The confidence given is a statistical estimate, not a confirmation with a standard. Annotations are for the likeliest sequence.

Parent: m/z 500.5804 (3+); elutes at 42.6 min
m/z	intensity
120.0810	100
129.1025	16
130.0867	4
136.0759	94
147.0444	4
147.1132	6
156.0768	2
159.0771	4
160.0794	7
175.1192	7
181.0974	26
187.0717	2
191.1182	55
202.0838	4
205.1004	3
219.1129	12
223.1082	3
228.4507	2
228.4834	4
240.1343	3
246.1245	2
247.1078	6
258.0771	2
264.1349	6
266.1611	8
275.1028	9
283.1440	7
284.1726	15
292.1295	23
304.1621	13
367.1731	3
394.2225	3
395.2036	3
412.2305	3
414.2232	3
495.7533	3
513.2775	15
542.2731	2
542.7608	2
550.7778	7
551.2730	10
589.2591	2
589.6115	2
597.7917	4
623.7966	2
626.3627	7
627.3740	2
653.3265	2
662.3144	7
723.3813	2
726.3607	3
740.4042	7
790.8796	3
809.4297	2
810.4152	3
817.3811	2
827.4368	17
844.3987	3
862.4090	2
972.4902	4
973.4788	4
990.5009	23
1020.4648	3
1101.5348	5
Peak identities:
- 147.1132: y1 +K
- 284.1726: y2 +H
- 412.2305: y3 +Q
- 513.2775: y4 +T
- 626.3627: y5 +L
- 740.4042: y6 +N
- 827.4368: y7 +S
- 414.2232: y7²⁺
- 990.5009: y8 +Y
- 495.7533: y8²⁺
- 219.1129: b2 +AF
- 129.1025: y1-H2O
- 130.0867: y1-NH3
- 266.1611: y2-H2O
- 394.2225: y3-H2O
- 395.2036: y3-NH3
- 723.3813: y6-NH3
- 809.4297: y7-H2O
- 810.4152: y7-NH3
- 972.4902: y8-H2O
- 973.4788: y8-NH3
- 1101.5348: y9-NH3
- 550.7778: y9-H2O²⁺
- 551.2730: y9-NH3²⁺
- 191.1182: a2
- 202.0838: int. SN
- 264.1349: int. YQ-CO
- 292.1295: int. YQ
- 367.1731: int. TQH
- 120.0810: Imm-F
- 136.0759: Imm-Y
Suggested sequence: AFYQYSNLTQHK [almost certain, 99%]
Modified residues: none
Chemical formula: C69H98N18O20
Mass error: -0.7 ppm
Intensity explained: 76%
Backbone bonds with an ion: 9 of 11
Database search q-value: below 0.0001
Source protein: Zinc finger protein 724 (ZNF724, A8MTY0)
Location: 542-553
Measured neutral mass: 1498.719 Da

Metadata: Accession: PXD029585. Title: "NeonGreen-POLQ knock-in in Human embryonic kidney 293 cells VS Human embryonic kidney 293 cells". Derived from Homo sapiens. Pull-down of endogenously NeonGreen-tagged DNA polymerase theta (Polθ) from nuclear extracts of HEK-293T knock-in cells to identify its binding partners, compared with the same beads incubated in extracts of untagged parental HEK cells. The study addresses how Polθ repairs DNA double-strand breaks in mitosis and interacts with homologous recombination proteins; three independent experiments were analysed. The sample: strain: HEK-293T; material: nuclear extract; extract: mNeonGreen-Trap immunoprecipitation. Proteins were subjected to digestion with trypsin. MS instrument: Orbitrap Exploris 480 | fragmentation: HCD.